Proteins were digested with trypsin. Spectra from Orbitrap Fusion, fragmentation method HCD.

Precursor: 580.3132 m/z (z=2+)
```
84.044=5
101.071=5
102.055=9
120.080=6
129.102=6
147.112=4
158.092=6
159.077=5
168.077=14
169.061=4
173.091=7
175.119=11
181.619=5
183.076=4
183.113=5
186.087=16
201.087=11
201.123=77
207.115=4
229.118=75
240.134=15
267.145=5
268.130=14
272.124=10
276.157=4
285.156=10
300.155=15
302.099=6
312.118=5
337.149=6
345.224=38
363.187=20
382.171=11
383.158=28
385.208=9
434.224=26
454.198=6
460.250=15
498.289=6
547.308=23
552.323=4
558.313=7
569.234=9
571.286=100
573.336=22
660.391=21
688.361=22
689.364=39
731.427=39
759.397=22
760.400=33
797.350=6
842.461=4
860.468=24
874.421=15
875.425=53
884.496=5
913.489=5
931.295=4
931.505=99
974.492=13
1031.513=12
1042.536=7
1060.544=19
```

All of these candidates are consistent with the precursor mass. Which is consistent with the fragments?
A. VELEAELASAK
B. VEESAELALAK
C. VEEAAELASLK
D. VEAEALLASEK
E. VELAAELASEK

Which one? D, VEAEALLASEK. b and y ions matched in the spectrum: 4 for A, 4 for B, 6 for C, 12 for D and 8 for E.

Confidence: 99%
Fragment assignments: 84.044: Imm-E-H2O, 102.055: Imm-E, 129.102: y1-H2O+, 147.112: y1+, 159.077: int(AS), 173.091: int(EA-CO), 183.076: int(EA-H2O), 201.087: int(EA), 201.123: a2+, 229.118: b2+, 272.124: int(AEA), 276.157: y2+, 300.155: b3+, 363.187: y3+, 385.208: int(AEAL), 434.224: y4+, 547.308: y5+, 660.391: y6+, 731.427: y7+, 842.461: y8-H2O+, 860.468: y8+, 913.489: y9-H2O+, 931.505: y9+, 1042.536: y10-H2O+, 1060.544: y10+